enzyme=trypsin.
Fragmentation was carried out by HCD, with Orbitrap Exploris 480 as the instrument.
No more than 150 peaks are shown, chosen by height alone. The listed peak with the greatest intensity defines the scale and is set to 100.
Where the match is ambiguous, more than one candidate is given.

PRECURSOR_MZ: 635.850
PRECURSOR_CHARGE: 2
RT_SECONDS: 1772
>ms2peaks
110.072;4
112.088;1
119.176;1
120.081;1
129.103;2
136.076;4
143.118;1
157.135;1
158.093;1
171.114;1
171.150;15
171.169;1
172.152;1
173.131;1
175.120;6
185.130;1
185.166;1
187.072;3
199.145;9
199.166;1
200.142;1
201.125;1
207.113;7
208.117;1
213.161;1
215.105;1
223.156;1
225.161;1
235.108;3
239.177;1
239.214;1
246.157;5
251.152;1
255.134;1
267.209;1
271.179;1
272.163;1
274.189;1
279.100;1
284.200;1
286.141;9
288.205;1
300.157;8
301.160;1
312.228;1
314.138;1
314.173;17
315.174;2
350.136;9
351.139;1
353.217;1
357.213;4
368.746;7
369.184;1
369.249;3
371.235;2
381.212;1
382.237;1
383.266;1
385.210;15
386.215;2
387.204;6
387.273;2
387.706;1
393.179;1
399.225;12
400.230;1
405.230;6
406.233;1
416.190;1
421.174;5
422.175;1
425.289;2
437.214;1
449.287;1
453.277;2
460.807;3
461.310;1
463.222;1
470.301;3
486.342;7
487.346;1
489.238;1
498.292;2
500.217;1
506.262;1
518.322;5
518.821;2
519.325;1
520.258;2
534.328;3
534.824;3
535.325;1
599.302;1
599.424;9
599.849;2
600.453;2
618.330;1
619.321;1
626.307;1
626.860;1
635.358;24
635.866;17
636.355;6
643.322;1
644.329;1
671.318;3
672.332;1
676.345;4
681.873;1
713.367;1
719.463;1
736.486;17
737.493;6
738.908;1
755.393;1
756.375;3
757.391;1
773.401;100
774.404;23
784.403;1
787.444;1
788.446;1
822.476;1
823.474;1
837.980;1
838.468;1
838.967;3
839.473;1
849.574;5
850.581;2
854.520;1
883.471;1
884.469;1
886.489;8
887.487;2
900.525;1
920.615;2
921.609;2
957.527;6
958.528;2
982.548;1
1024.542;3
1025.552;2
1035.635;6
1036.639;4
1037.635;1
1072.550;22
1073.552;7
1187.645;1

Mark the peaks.
175.120  y(1)
274.189  y(2)
405.230  y(3)
520.258  y(4)
619.321  y(5)
676.345  y(6)
773.401  y(7)
387.204  y(7)^2
886.489  y(8)
957.527  y(9)
1072.550  y(10)
199.145  b(2)
314.173  b(3)
385.210  b(4)
498.292  b(5)
158.093  y(1)-17
755.393  y(7)-18
756.375  y(7)-17
171.150  a(2)
357.213  a(4)
470.301  a(5)
157.135  int AL-28
185.130  int AL
187.072  int DA
215.105  int VD
286.141  int VDA
300.157  int DAL
399.225  int VDAL
500.217  int PGVDM
112.088  Imm-R-17
172.152  a(2) 13C
301.160  int DAL 13C
315.174  b(3) 13C
386.215  b(4) 13C
387.706  y(7)^2 13C
400.230  int VDAL 13C
406.233  y(3) 13C
774.404  y(7) 13C
887.487  y(8) 13C
958.528  y(9) 13C
1073.552  y(10) 13C

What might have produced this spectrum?
#1 VVDALPGVDMVR (99%)
Likely co-fragmented peptide: AYDALHIVVLR/2 at m/z 635.37, with b(2) 235.108, y(2) 288.205, b(3) 350.136, y(3) 387.273, b(4) 421.174, y(4) 486.342, y(5) 599.424, b(6) 671.318, y(6) 736.486, b(7) 784.403, y(7) 849.574, b(8) 883.471, y(9) 1035.635